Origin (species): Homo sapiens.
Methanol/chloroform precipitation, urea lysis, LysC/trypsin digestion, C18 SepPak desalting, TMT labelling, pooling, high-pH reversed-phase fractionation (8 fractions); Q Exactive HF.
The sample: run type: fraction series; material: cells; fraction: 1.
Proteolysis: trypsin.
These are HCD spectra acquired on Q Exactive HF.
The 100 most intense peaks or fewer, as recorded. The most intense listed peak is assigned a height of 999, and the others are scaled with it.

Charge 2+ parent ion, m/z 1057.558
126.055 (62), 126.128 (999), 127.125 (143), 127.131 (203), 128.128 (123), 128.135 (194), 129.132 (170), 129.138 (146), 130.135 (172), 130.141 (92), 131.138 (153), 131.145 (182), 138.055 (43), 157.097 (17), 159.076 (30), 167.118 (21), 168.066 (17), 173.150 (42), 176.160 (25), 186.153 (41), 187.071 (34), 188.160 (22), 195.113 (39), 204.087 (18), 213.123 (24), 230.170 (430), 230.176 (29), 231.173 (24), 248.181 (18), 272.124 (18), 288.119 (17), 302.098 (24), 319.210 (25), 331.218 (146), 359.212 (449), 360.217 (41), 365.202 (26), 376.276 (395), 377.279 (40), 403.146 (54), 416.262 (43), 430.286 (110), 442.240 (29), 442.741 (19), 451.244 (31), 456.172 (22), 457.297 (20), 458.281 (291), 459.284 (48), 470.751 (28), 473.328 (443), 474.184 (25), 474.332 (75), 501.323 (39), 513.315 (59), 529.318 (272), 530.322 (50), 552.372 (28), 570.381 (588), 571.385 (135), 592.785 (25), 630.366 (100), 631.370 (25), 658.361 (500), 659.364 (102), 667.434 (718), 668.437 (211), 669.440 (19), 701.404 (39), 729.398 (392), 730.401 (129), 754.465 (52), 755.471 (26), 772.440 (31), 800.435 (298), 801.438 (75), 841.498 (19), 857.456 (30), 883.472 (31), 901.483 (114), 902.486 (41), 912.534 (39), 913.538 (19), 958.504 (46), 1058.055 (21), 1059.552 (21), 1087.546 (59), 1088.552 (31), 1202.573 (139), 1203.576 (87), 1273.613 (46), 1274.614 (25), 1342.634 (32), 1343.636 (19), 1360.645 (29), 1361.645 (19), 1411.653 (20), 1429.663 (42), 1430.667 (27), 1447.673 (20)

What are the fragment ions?
reporter ion = 126.13, reporter ion = 127.13, reporter ion = 127.13, reporter ion = 128.13, reporter ion = 128.14, reporter ion = 129.13, reporter ion = 129.14, reporter ion = 130.14, reporter ion = 130.14, reporter ion = 131.14, reporter ion = 131.15, TG internal = 159.08, PP-CO internal = 167.12, GE internal = 187.07, PP internal = 195.11, whole tag = 230.17, whole tag M+1 = 231.17, AEA internal = 272.12, TGE internal = 288.12, GED internal = 302.10, a1 = 331.22, b1 = 359.21, b1 M+1 = 360.22, y1 = 376.28, y1 M+1 = 377.28, TGED internal = 403.15, a2 = 430.29, b2 = 458.28, b2 M+1 = 459.28, y2 = 473.33, y2 M+1 = 474.33, a3 = 501.32, b3 = 529.32, b3 M+1 = 530.32, y3-H2O = 552.37, y3 = 570.38, y3 M+1 = 571.39, a4 = 630.37, a4 M+1 = 631.37, b4 = 658.36, b4 M+1 = 659.36, y4 = 667.43, y4 M+1 = 668.44, y4 M+2 = 669.44, a5 = 701.40, b5 = 729.40, b5 M+1 = 730.40, y5 = 754.47, y5 M+1 = 755.47, a6 = 772.44, b6 = 800.44, b6 M+1 = 801.44, y6 = 841.50, b7-H2O = 883.47, b7 = 901.48, b7 M+1 = 902.49, y7 = 912.53, y7 M+1 = 913.54, b8 = 958.50, a9 = 1059.55, b9 = 1087.55, b9 M+1 = 1088.55, b10 = 1202.57, b10 M+1 = 1203.58, b11 = 1273.61, b11 M+1 = 1274.61, b12-H2O = 1342.63, b12-H2O M+1 = 1343.64, b12 = 1360.65, b12 M+1 = 1361.65, b13-H2O = 1429.66, b13-H2O M+1 = 1430.67, b13 = 1447.67

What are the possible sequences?
(+229.16)-EVAEAATGEDASSPPPK(+229.16) (confidence 99%)